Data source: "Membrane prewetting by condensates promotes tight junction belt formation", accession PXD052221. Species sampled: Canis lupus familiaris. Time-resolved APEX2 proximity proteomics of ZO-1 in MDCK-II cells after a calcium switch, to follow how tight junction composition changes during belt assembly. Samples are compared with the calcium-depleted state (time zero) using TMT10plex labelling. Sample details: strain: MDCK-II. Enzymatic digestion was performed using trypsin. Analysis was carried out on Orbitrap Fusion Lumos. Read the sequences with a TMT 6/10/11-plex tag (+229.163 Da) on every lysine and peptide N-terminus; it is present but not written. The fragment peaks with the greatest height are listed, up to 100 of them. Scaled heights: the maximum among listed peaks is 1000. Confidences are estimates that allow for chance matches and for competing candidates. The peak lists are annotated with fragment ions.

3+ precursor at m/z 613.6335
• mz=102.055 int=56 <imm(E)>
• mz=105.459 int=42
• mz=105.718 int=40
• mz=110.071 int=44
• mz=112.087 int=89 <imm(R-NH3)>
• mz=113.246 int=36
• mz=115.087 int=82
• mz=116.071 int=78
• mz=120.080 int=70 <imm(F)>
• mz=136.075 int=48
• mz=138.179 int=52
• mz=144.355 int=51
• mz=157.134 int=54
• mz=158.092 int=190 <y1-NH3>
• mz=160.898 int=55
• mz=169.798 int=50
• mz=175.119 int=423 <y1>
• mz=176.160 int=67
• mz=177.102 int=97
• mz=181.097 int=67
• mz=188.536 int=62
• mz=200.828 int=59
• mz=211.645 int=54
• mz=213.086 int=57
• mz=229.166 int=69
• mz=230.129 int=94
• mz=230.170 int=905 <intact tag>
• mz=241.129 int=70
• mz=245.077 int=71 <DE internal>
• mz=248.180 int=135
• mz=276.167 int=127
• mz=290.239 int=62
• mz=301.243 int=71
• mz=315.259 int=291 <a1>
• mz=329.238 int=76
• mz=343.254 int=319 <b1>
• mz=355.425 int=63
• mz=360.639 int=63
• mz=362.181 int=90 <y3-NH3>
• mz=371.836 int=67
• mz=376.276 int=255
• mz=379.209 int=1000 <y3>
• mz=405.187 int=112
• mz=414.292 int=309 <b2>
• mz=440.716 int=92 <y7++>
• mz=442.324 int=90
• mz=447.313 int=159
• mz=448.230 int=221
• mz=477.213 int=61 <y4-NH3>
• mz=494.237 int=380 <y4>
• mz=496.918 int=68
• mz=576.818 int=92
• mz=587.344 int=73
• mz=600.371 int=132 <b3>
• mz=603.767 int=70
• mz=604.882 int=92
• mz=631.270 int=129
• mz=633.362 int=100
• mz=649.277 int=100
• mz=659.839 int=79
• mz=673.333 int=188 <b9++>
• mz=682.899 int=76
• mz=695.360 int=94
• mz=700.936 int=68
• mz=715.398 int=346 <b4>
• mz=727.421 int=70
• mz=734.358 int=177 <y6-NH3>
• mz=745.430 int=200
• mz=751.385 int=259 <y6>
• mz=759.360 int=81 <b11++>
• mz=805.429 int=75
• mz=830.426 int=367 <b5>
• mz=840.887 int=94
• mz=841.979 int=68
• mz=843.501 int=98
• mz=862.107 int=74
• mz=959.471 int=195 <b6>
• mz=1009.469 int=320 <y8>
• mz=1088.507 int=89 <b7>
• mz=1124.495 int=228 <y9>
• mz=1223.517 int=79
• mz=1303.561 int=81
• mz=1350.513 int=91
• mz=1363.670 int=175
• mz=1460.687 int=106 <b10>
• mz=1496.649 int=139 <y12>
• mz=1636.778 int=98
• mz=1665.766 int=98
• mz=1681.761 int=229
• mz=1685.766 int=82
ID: IAWDDEETRDGFR 0.99
Modified residues: only the fixed ones
Molecular formula: C77[13C]4H120N21[15N]O27
Theoretical neutral mass: 1837.8798 Da
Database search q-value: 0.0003
Neutral mass: 1837.879 Da